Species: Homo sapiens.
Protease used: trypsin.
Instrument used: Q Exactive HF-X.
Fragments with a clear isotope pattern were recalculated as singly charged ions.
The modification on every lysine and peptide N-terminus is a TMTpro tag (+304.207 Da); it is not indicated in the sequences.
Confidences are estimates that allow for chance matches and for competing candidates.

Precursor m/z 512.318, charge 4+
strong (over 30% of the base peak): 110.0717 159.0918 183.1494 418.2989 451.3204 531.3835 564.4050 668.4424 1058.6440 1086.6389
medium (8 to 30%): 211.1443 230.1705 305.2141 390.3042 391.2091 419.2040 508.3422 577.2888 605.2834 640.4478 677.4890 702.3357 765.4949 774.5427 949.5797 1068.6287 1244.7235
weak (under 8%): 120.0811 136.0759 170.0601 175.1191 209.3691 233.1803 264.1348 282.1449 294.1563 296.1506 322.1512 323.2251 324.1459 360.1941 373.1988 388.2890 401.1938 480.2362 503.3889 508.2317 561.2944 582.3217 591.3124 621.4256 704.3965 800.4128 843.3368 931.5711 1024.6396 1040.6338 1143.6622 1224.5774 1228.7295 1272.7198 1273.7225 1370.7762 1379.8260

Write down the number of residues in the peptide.
The peptide is 12 residues long.

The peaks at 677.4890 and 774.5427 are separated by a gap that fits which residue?
The gap equals 97.0537 and corresponds to proline (P), which has a residue mass of 97.0528.

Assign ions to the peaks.
H immonium (110.0717), W immonium (159.0918), internal-PL-CO (183.1494), internal-PL (211.1443), internal-PPS-H2O (264.1348), internal-PPS (282.1449), internal-HW-CO (296.1506), cleaved tag (305.2141), internal-PSH (322.1512), internal-HW (324.1459), a1 (390.3042), b1 (418.2989), internal-HPPS (419.2040), y1 (451.3204), a2 (503.3889), internal-PSHW (508.2317), b2 (531.3835), y2 (564.4050), internal-PPSHW (605.2834), a3 (640.4478), b3 (668.4424), y3 (677.4890), internal-PPSHWP (702.3357), b4 (765.4949), y4 (774.5427), b6-H2O (931.5711), b6 (949.5797), a7 (1058.6440), b7-H2O (1068.6287), b7 (1086.6389), a8 (1244.7235), b8 (1272.7198)

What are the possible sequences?
LLHPPSHWPLIK, probability 0.99